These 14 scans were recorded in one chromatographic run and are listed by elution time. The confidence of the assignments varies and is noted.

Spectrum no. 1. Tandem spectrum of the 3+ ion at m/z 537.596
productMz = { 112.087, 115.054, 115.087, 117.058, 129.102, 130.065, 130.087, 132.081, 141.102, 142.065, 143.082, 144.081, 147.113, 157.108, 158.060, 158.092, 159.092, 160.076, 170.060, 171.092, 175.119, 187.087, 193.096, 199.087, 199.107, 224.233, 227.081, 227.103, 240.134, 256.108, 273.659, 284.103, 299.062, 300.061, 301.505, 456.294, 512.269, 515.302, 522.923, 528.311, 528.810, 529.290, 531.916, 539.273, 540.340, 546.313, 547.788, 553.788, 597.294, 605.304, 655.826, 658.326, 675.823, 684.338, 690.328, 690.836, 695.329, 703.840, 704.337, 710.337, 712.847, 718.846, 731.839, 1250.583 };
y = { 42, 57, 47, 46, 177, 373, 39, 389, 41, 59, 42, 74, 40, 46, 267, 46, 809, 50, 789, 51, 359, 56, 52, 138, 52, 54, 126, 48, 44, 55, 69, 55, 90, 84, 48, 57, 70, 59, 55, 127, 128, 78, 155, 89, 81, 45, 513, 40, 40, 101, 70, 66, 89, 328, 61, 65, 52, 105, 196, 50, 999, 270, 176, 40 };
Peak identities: 712.85 y(12)++ | 159.09 immonium W | 547.79 y(8)++ | 175.12 y(1)+ | 684.34 y(11)++ | 704.34 y(12)-NH3++ | 531.92 precursor-NH3+++ | 703.84 y(12)-H2O++ | 605.30 y(9)++ | 539.27 y(8)-NH3++ | 675.82 y(11)-NH3++ | 529.29 y(4)-NH3+ | 655.83 y(10)++ | 512.27 y(7)++ | 273.66 y(4)++ | 658.33 y(5)-NH3+ | 157.11 y(1)-H2O+ | 158.09 y(1)-NH3+ | 546.31 y(4)+ | 112.09 immonium R-NH3
Putative IDs:
1) WGGTDAYK[Carbamidomethyl]ESQRR - fair, 70%
2) something unlisted - speculative, 30%
Precursor neutral mass: 1609.766 Da

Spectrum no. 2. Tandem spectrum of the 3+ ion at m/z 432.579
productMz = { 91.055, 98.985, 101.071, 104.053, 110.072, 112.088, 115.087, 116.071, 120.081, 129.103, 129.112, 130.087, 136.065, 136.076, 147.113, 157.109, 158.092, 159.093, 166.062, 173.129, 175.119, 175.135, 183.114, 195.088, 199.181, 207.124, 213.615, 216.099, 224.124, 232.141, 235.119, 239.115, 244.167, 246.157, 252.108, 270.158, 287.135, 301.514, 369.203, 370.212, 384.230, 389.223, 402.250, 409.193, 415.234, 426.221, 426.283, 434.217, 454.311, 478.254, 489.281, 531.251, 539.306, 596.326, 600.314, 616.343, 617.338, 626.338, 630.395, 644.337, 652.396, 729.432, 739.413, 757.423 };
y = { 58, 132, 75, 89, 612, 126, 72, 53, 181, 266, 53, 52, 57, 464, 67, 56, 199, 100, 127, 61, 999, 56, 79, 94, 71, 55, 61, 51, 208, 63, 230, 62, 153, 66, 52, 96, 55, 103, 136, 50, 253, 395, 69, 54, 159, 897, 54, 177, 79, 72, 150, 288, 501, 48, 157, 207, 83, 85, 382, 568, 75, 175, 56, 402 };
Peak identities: 175.12 y(1)+ | 426.22 y(4)+ | 110.07 immonium H | 644.34 b(5)+ | 539.31 y(5)+ | 757.42 b(6)+ | 531.25 b(4)+ | 616.34 a(5)+ | 158.09 y(1)-NH3+ | 729.43 a(6)+ | 369.20 y(3)+ | 112.09 immonium R-NH3 | 270.16 y(5)++ | 195.09 int GH | 652.40 y(6)+ | 213.62 y(4)++ | 157.11 y(1)-H2O+ | 739.41 b(6)-H2O+ | 409.19 y(4)-NH3+ | 129.11 immonium R | 252.11 int GGH | 370.21 b(6)-H2O++
Putative IDs:
1) TRD[Carbamidomethyl]TLLIGGHR - tentative, 40%
2) [Carbamidomethyl]-TRDTLLIGGHR - speculative, 15%
3) something unlisted - tentative, 45%
These differ only in where the modification sits.
Precursor neutral mass: 1294.715 Da

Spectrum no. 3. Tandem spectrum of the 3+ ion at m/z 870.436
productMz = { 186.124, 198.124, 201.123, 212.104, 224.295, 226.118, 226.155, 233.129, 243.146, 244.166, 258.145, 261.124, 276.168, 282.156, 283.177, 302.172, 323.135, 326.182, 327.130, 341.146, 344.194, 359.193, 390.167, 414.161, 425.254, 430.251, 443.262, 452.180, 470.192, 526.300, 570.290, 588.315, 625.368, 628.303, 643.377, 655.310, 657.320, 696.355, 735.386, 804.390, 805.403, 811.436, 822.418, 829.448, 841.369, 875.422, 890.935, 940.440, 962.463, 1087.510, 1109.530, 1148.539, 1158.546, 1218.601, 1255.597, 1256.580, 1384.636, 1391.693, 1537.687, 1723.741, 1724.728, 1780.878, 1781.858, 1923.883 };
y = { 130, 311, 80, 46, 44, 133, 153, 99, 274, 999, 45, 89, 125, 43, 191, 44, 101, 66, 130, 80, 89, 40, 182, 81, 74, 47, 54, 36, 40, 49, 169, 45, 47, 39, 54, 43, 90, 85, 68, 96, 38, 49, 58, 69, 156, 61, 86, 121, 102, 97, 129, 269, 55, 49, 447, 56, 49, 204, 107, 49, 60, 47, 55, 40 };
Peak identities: 244.17 y(2)+ | 243.15 b(2)+ | 1391.69 y(13)+ | 283.18 int PGK | 390.17 int EPY | 570.29 y(5)+ | 226.16 y(2)-H2O+ | 226.12 b(2)-NH3+ | 327.13 int PND | 186.12 int GK | 1109.53 y(10)+ | 962.46 y(9)+ | 233.13 int PY-CO | 804.39 y(7)+ | 657.32 y(6)+ | 261.12 int PY | 344.19 b(3)+ | 890.94 y(16)++ | 696.36 y(13)++ | 414.16 int SPND | 201.12 int TV | 425.25 b(4)-H2O+ | 829.45 b(8)+ | 326.18 b(3)-H2O+ | 875.42 y(8)+ | 643.38 b(6)+ | 443.26 b(4)+ | 1218.60 b(11)+ | 811.44 b(8)-H2O+ | 526.30 b(5)-H2O+ | 1780.88 y(16)+ | 625.37 b(6)-H2O+ | 212.10 int PN | 588.32 int PGKFSA | 258.15 int TVG | 302.17 int TVT | 359.19 y(3)+
Putative IDs:
1) [Carbamidomethyl]-GKTVTVGEPYEPGKFSAFSPNDPK - tentative, 55%
2) GK[Carbamidomethyl]TVTVGEPYEPGKFSAFSPNDPK - speculative, 20%
3) something unlisted - speculative, 25%
These differ only in where the modification sits.
Precursor neutral mass: 2608.286 Da

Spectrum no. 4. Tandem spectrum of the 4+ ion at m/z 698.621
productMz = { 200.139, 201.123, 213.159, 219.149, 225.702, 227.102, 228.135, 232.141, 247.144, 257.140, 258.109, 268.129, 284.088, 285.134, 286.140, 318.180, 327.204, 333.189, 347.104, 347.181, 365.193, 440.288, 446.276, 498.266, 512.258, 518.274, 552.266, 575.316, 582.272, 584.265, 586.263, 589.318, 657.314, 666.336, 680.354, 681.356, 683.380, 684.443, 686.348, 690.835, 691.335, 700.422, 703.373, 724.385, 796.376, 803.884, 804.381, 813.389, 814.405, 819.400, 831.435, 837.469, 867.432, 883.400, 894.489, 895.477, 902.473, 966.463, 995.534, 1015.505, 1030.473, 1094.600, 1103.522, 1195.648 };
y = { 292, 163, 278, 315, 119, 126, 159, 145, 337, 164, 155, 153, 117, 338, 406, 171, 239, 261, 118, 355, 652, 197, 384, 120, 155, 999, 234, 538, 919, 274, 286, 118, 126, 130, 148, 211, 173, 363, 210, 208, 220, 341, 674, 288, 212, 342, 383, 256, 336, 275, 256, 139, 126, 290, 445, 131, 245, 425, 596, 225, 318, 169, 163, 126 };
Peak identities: 703.37 y(6)+ | 575.32 y(5)+ | 286.14 int VEG | 446.28 y(4)+ | 814.41 y(7)-NH3+ | 213.16 b(2)+ | 333.19 y(3)+ | 831.44 y(7)+ | 902.47 y(8)+ | 686.35 y(6)-NH3+ | 683.38 b(6)+ | 268.13 int VEG-H2O | 232.14 y(2)+ | 837.47 b(8)+
Putative IDs:
1) LVQEGRPGKYVFVEGTQAQQELTGR selected as M+1 - good, 90%
PTMs: none
Molecular formula: C122H196N36O39
Precursor neutral mass: 2790.455 Da (M+1 peak)

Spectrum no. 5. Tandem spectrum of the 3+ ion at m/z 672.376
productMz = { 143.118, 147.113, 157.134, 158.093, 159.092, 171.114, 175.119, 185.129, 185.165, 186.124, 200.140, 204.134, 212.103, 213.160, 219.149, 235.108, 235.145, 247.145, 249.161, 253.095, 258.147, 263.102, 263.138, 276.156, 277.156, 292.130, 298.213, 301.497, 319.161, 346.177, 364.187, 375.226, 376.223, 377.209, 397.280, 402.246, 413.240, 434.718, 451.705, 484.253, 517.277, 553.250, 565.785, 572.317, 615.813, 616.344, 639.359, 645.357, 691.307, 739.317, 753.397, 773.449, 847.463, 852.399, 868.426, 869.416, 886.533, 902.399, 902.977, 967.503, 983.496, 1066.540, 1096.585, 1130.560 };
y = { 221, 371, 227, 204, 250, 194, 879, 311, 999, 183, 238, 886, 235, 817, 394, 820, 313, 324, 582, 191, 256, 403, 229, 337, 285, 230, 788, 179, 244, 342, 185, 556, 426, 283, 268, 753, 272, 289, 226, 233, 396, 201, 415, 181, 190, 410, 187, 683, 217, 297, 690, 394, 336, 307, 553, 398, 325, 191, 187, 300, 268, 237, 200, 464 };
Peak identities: 204.13 y(2)+ | 235.11 a(2)+ | 645.36 y(7)+ | 263.10 b(2)+ | 773.45 y(8)+ | 147.11 y(1)+ | 886.53 y(9)+ | 319.16 y(3)+ | 451.71 b(8)++ | 691.31 b(6)+ | 902.40 b(8)+ | 186.12 y(2)-H2O+
Putative IDs:
1) DFAKDNPNLIIKGGVLDGK selected as M+1 - firm, 99%
PTMs: none
Molecular formula: C90H148N24O28
Precursor neutral mass: 2014.106 Da (M+1 peak)

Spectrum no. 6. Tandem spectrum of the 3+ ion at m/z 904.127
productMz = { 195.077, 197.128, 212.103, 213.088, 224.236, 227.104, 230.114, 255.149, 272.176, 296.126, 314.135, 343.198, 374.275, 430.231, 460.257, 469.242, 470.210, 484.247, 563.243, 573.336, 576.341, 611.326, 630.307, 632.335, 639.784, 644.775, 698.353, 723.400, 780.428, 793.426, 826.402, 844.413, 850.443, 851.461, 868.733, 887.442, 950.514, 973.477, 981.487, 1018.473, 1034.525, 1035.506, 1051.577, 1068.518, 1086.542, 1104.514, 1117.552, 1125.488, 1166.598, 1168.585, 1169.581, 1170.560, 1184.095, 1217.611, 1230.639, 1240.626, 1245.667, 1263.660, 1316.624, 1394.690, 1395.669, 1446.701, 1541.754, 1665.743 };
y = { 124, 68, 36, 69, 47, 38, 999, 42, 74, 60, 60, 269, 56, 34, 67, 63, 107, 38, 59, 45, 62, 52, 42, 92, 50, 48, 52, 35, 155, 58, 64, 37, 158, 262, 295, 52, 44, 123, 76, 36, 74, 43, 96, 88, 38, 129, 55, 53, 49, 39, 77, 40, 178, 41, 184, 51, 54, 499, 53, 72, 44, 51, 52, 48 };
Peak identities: 230.11 b(2)+ | 1263.66 y(12)+ | 343.20 b(3)+ | 851.46 y(8)+ | 1184.10 y(23)++ | 780.43 y(7)+ | 1051.58 y(10)+ | 632.34 y(12)++ | 1169.58 b(12)+ isotope | 1394.69 y(13)+ | 213.09 b(2)-NH3+ | 826.40 y(15)-H2O++ | 469.24 int PEGGK | 576.34 y(5)+ | 296.13 int PDT-H2O | 314.14 int PDT | 793.43 b(8)-H2O+ | 374.28 y(3)+ | 1245.67 y(12)-H2O+ | 1541.75 y(14)+ | 1240.63 y(24)++ | 1446.70 b(14)+ | 1166.60 y(11)+ | 950.51 y(9)+ | 1168.59 b(12)+ | 227.10 int PE | 212.10 b(2)-H2O+ | 723.40 y(6)+ | 430.23 int SDKV
Putative IDs:
1) TQLPEGGKAASQFMPDTVAGFSDKVK selected as M+1 - firm, 99%
PTMs: none
Molecular formula: C119H189N31O39S
Precursor neutral mass: 2709.359 Da (M+1 peak)

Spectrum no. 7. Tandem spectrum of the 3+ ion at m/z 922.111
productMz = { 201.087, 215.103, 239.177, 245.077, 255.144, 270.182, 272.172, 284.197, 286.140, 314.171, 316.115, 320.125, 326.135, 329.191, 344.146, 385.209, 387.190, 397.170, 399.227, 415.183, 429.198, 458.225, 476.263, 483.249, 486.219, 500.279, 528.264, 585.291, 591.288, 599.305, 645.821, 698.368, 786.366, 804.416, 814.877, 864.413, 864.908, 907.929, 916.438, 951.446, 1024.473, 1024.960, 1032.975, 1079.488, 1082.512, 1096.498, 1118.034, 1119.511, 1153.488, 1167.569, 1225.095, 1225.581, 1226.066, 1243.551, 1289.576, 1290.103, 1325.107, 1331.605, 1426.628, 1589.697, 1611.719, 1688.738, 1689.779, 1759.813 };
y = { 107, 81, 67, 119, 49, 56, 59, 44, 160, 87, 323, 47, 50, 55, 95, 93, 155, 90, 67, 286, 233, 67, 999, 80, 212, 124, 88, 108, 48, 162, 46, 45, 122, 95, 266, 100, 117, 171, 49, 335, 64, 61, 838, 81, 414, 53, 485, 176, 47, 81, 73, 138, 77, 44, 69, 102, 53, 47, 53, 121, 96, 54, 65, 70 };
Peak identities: 476.26 y(4)+ | 1032.98 y(18)++ | 1118.03 y(20)++ | 1082.51 y(19)++ | 951.45 y(17)++ | 316.12 int AED | 415.18 int AEDV | 814.88 y(14)++ | 429.20 b(4)+ | 907.93 y(16)++ | 599.31 b(6)+ | 286.14 int DVA | 786.37 y(13)++ | 245.08 int ED | 864.91 y(15)++ isotope | 201.09 int AE | 864.41 y(15)++ | 1611.72 y(14)-NH3+ | 344.15 int EDV | 804.42 y(7)+ | 385.21 int DVAV | 528.26 b(5)+ | 314.17 b(3)+ | 1079.49 y(9)-NH3+ | 1167.57 y(21)++ | 215.10 int DV | 458.23 y(8)-H2O++ | 1024.47 y(18)-NH3++ | 272.17 y(2)+ | 270.18 int VAV | 329.19 y(3)+ | 1325.11 y(24)++ | 326.14 int EDV-H2O | 255.14 y(2)-NH3+ | 916.44 y(8)-NH3+ | 591.29 y(5)+ | 320.13 int DFG | 698.37 b(7)+
Putative IDs:
1) IAEDVAVYSSVGPNTYYEGRDFGPR selected as M+2 - firm, 99%
PTMs: none
Molecular formula: C123H180N32O41
Precursor neutral mass: 2763.311 Da (M+2 peak)

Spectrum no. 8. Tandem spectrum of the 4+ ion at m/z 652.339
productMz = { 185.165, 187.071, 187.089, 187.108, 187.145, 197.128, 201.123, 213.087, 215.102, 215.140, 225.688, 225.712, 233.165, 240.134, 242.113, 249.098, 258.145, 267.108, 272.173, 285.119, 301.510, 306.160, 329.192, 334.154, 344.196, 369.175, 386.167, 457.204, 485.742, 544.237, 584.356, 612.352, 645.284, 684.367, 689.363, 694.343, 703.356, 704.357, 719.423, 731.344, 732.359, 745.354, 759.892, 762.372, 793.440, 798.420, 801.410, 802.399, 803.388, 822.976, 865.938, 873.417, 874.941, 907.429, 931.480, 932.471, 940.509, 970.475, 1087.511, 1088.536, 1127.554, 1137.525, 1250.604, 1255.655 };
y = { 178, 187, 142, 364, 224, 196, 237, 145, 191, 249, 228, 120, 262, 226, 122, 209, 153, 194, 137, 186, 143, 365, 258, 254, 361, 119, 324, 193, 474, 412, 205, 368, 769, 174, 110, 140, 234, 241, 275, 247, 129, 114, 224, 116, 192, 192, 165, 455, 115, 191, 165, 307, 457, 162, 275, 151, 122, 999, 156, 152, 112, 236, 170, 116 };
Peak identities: 645.28 y(6)+ | 874.94 b(15)++ | 544.24 y(5)+ | 612.35 b(5)+ | 344.20 b(3)-H2O+ | 386.17 y(3)+ | 931.48 b(16)++ | 215.14 b(2)+ | 703.36 b(12)++ | 187.15 a(2)+ | 759.89 b(13)++ | 584.36 a(5)+ | 197.13 b(2)-H2O+ | 267.11 y(2)-H2O+ | 457.20 y(4)+ | 285.12 y(2)+ | 865.94 b(15)-H2O++ | 801.41 b(14)-H2O++ | 1087.51 y(10)+ | 694.34 b(12)-H2O++
Putative IDs:
1) ITFLHPKDC[Carbamidomethyl]HGVLTELVTSATEH selected as M+1 - good, 90%
PTMs: carbamidomethylation on C9
Molecular formula: C115H181N31O36S
Precursor neutral mass: 2605.327 Da (M+1 peak)

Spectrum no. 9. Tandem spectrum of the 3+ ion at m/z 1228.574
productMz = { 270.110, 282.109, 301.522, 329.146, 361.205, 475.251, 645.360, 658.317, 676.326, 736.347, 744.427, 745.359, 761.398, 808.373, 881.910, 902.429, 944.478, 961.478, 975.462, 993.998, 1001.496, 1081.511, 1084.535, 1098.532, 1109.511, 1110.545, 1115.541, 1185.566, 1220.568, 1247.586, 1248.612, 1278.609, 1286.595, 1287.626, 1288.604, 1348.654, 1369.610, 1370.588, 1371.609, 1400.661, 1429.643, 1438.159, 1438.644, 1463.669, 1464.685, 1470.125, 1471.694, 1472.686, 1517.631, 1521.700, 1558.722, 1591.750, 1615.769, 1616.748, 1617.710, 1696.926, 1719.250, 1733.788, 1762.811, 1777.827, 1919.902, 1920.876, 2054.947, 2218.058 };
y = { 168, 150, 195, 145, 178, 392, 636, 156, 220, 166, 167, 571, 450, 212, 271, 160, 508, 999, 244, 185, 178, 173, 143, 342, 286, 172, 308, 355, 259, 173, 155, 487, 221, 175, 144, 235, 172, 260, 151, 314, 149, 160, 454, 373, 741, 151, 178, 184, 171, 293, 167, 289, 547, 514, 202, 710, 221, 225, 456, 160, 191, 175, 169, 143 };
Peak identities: 961.48 y(9)+ | 1464.69 b(13)+ | 645.36 y(6)+ | 1615.77 y(16)+ | 944.48 b(9)+ | 1278.61 b(12)+ | 1762.81 y(17)+ | 475.25 y(4)+ | 1185.57 y(11)+ | 1098.53 y(10)+ | 1400.66 y(13)+ | 1115.54 b(11)+ | 1521.70 b(14)+ | 1109.51 y(22)++ | 881.91 y(17)++ | 1733.79 b(16)+ | 1286.60 y(12)+ | 676.33 b(7)-H2O+ | 808.37 y(16)++ | 1919.90 b(18)+ | 1472.69 y(14)+ isotope | 1471.69 y(14)+ | 361.21 y(3)+ | 1001.50 b(10)+ | 1081.51 y(10)-NH3+ | 1369.61 y(26)++ | 270.11 int GPD | 744.43 y(7)+ | 1558.72 y(15)+ | 736.35 y(14)++ | 1438.16 y(27)++ | 1429.64 y(27)-NH3++ | 329.15 int NDV | 2218.06 y(22)+
Putative IDs:
1) LSTSGTFIHGNYWGPDSVFGSANTSHGC[Carbamidomethyl]VGLNDVK selected as M+2 - firm, 99%
PTMs: carbamidomethylation on C28
Molecular formula: C161H237N45O53S
Precursor neutral mass: 3682.700 Da (M+2 peak)

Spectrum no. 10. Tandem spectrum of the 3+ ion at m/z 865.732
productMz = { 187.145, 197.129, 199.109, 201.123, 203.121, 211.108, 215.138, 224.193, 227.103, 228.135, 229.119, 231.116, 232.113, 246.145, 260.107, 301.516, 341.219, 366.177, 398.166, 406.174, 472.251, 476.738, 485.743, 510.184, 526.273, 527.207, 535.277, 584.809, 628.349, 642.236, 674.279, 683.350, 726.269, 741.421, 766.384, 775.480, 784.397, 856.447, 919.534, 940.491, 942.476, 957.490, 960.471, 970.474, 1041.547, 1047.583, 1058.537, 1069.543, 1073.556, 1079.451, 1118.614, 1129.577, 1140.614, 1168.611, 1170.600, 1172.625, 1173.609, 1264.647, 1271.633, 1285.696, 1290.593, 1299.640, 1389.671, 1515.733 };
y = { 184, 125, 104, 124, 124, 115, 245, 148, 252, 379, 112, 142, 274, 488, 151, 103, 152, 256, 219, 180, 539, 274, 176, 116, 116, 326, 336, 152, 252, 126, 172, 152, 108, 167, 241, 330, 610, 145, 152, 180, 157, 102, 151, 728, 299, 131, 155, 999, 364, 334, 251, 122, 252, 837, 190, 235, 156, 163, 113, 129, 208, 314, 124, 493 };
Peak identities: 1069.54 b(10)+ | 1168.61 b(11)+ | 970.47 b(9)+ | 784.40 b(8)+ | 472.25 b(4)+ | 1515.73 b(14)+ | 246.15 y(2)+ | 228.14 y(2)-H2O+ | 535.28 b(10)++ | 1079.45 y(9)+ | 527.21 int PEGNE | 1299.64 b(12)+ | 1041.55 a(10)+ | 232.11 int C[Carbamidomethyl]V-CO | 476.74 b(9)-H2O++ | 227.10 int EP | 1140.61 a(11)+ | 766.38 b(8)-H2O+ | 398.17 int PEGN | 406.17 y(3)+ | 485.74 b(9)++ | 674.28 int PEGNEF | 942.48 a(9)+ | 683.35 b(7)+ | 584.81 b(11)++ | 260.11 int C[Carbamidomethyl]V | 231.12 int VM | 203.12 int VM-CO | 526.27 b(10)-H2O++ | 229.12 y(2)-NH3+ | 199.11 int EP-CO
Putative IDs:
1) RVSEPGGTWVVMTDPEGNEFC[Carbamidomethyl]VQ selected as M+1 - good, 90%
PTMs: carbamidomethylation on C21
Molecular formula: C111H168N30O38S2
Precursor neutral mass: 2594.174 Da (M+1 peak)

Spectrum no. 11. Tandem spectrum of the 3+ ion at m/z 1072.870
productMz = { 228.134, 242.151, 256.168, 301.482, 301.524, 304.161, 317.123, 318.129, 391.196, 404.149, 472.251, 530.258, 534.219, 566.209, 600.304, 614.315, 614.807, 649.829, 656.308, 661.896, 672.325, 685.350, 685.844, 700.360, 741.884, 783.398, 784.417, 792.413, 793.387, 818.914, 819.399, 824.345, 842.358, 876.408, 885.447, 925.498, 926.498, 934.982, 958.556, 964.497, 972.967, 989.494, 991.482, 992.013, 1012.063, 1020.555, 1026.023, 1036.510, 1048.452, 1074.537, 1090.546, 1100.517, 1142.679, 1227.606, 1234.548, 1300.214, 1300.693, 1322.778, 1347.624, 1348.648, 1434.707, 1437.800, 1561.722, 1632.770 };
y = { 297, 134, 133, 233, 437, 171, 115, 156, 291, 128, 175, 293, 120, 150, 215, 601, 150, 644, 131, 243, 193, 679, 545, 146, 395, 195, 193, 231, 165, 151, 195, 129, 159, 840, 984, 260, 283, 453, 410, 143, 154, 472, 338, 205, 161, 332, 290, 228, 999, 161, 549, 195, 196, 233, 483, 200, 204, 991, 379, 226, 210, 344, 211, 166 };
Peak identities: 1048.45 y(10)+ | 885.45 b(17)++ | 876.41 y(8)+ | 685.35 b(13)++ | 649.83 b(12)++ | 614.32 b(11)++ | 1090.55 b(10)+ | 1234.55 y(12)+ | 934.98 b(18)++ | 741.88 b(14)++ | 1347.62 y(13)+ | 530.26 y(4)+ | 1026.02 b(20)-H2O++ | 1227.61 b(11)+ | 792.41 b(15)++ | 1561.72 y(15)+ | 819.40 y(7)+ | 783.40 b(15)-H2O++ | 672.33 b(6)+ | 304.16 y(2)+ | 1632.77 y(16)+ | 818.91 b(16)-H2O++
Putative IDs:
1) ASIREDLYAAHAALTADVLSVGN[Deamidated]GTSTPEER selected as M+1 - good, 90%
PTMs: deamidation on N23
Molecular formula: C136H219N39O51
Precursor neutral mass: 3215.588 Da (M+1 peak)

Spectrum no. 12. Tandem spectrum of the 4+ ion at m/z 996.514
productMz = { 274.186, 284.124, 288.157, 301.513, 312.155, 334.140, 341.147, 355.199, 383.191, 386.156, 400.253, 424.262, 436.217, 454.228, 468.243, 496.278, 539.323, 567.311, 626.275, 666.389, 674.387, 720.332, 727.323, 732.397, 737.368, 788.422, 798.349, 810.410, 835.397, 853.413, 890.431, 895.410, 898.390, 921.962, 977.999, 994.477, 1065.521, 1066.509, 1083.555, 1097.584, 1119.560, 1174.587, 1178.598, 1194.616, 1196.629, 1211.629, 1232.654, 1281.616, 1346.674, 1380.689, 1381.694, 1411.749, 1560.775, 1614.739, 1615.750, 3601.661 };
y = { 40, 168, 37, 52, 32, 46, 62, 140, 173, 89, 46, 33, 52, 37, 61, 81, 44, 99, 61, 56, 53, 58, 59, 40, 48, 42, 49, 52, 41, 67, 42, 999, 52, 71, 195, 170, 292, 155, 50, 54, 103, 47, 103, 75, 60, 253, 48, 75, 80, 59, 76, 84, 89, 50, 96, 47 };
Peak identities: 895.41 y(8)+ | 1065.52 y(10)+ | 1211.63 b(23)++ | 978.00 b(18)++ | 383.19 int PGDL | 994.48 y(9)+ | 284.12 int PAD | 1119.56 b(21)++ | 1178.60 y(11)+ | 567.31 int PGDLIA | 1560.78 y(15)+ | 496.28 int PGDLI | 1381.69 b(13)+ isotope | 1281.62 b(12)+ | 921.96 y(18)-NH3++ | 341.15 int APGD | 468.24 int PADLA | 626.28 y(5)+ | 727.32 y(6)+ | 1380.69 b(13)+ | 798.35 y(7)+ | 334.14 int DAF
Putative IDs:
1) VVGKHC[Carbamidomethyl]ESGDIVVKDAFLPADLAPGDLIAVPATGAYC[Carbamidomethyl]R selected as M+1 - good, 90%
PTMs: carbamidomethylation on C6 and carbamidomethylation on C37
Molecular formula: C176H281N47O54S2
Precursor neutral mass: 3982.027 Da (M+1 peak)

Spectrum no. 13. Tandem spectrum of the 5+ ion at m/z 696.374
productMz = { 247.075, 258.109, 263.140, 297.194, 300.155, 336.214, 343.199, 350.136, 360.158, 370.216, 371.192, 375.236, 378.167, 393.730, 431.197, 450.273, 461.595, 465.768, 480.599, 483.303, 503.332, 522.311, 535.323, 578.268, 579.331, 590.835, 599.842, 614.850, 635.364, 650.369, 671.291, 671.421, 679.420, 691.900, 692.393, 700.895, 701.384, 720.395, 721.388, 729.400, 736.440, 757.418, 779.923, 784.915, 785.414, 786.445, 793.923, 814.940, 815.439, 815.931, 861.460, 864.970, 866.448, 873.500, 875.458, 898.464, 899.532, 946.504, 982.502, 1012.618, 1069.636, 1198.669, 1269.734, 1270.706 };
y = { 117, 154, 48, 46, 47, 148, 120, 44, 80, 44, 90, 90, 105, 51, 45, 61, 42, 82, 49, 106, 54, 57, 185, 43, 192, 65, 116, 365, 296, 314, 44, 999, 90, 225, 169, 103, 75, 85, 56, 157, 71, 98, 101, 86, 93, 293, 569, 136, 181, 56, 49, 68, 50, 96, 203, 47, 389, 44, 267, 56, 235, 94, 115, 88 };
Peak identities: 671.42 y(6)+ | 793.92 b(16)++ | 899.53 y(8)+ | 614.85 b(12)++ | 650.37 b(13)++ | 635.36 y(12)++ | 786.45 y(7)+ | 982.50 b(19)++ | 1069.64 y(10)+ | 691.90 y(13)++ | 875.46 b(17)++ | 579.33 b(11)++ | 535.32 y(10)++ | 815.44 y(15)++ isotope | 729.40 b(15)++ | 258.11 int AEG | 336.21 y(6)++ | 814.94 y(15)++ | 247.08 int DM | 599.84 y(11)++ | 1269.73 y(12)+ | 483.30 b(4)+ | 378.17 int YVD | 700.90 b(14)++ | 757.42 y(14)++ | 873.50 b(8)+ | 1198.67 y(11)+ | 785.41 b(16)-NH3++ | 375.24 y(3)+ | 371.19 int IAEG | 679.42 b(6)+ | 784.92 b(16)-H2O++ | 720.40 b(15)-H2O++ | 465.77 b(9)++ | 360.16 int DMI | 736.44 b(7)+ | 590.84 y(11)-H2O++ | 450.27 y(8)++ | 522.31 b(10)++ | 1012.62 y(9)+ | 503.33 y(4)+ | 393.73 y(7)++ | 866.45 b(17)-H2O++ | 263.14 int YV | 300.16 int EGI | 297.19 int PAK | 431.20 int DMIA | 350.14 int GEY | 370.22 b(3)+
Putative IDs:
1) VRNLPVGHGLNAATGEYVDMIAEGIIDPAKVTR selected as M+1 - firm, 99%
PTMs: none
Molecular formula: C152H250N44O47S
Precursor neutral mass: 3476.834 Da (M+1 peak)

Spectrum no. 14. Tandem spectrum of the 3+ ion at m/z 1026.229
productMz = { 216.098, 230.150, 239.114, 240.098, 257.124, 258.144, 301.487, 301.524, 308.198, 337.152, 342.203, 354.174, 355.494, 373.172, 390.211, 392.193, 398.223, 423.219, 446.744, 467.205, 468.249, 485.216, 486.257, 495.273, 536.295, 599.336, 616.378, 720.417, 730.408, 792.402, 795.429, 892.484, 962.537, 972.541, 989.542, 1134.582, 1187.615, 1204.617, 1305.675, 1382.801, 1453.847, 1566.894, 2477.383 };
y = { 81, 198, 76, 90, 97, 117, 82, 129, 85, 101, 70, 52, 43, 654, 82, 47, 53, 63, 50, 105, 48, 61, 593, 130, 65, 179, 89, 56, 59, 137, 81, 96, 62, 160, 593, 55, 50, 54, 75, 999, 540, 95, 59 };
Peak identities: 989.54 y(9)+ | 792.40 b(7)+ | 495.27 y(9)++ | 467.21 b(4)-H2O+ | 337.15 b(3)-NH3+ | 257.12 b(2)+ | 892.48 y(8)+ | 240.10 b(2)-NH3+ | 308.20 int PPL | 795.43 y(7)+ | 239.11 b(2)-H2O+ | 1305.68 y(12)+ | 342.20 int LDL | 485.22 b(4)+ | 1204.62 y(11)+ | 398.22 y(7)++ | 354.17 b(3)+ | 446.74 y(8)++ | 1187.62 y(11)-NH3+
Putative IDs:
1) QQPMPPLPP[Oxidation]LDLLAELTNTPPPPETPVR selected as M+2 - tentative, 40%
2) QQPMPPLP[Oxidation]PLDLLAELTNTPPPPETPVR selected as M+2 - tentative, 40%
3) something unlisted - speculative, 20%
These differ only in where the modification sits.
Precursor neutral mass: 3075.665 Da (M+2 peak)

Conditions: The sample material stems from Streptomyces peucetius subsp. caesius. The protein sample was treated with trypsin for digestion. Acquisition: HCD on Q Exactive HF.